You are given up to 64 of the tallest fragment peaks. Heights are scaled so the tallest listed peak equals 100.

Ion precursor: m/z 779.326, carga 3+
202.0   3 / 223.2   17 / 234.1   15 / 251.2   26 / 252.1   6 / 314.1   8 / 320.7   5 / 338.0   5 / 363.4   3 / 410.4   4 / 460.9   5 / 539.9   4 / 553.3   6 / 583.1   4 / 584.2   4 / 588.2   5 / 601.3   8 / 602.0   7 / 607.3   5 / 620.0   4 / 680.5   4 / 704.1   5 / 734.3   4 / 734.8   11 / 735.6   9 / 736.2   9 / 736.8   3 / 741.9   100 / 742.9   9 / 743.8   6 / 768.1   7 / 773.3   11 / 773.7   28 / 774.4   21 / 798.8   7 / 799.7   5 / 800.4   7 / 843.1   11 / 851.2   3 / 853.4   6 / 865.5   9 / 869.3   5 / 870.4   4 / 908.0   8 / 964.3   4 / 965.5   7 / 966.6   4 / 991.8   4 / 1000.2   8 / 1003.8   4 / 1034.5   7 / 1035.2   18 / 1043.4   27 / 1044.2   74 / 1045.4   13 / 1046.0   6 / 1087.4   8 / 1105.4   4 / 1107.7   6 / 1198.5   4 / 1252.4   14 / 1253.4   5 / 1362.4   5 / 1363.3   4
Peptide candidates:
1. IHSADESESKGTQDEDEDSEK (prob. 99%)
Formula: C91H142N26O46; Calculated mass: 2334.9572 Da; Bonds covered: 7 of 20; Observed mass: 2334.956 Da; Order taken from the database: D5-E8, S9-K10, G11-D16, E17-K21
Matched peaks: {"y5": 607.3, "y11": 1252.4, "y17²⁺": 964.3, "y18²⁺": 1000.2, "y19²⁺": 1043.4, "y20³⁺": 741.9, "b2": 251.2, "b8": 869.3, "b16²⁺": 865.5, "b2-NH3": 234.1, "a2": 223.2, "p-H2O³⁺": 773.7, "b8 isotope": 870.4, "y11 isotope": 1253.4}

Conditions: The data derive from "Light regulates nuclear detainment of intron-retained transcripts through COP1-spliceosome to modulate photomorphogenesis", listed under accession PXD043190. organism=Arabidopsis thaliana. Experimental condition: genotype: DCS6 overexpression (YFP tag); treatment: immunoprecipitation bait DCS6 (YFP tag). Digestion of the proteins employed trypsin. Measured on Orbitrap Fusion (HCD). Fragment tolerance: 0.5 m/z.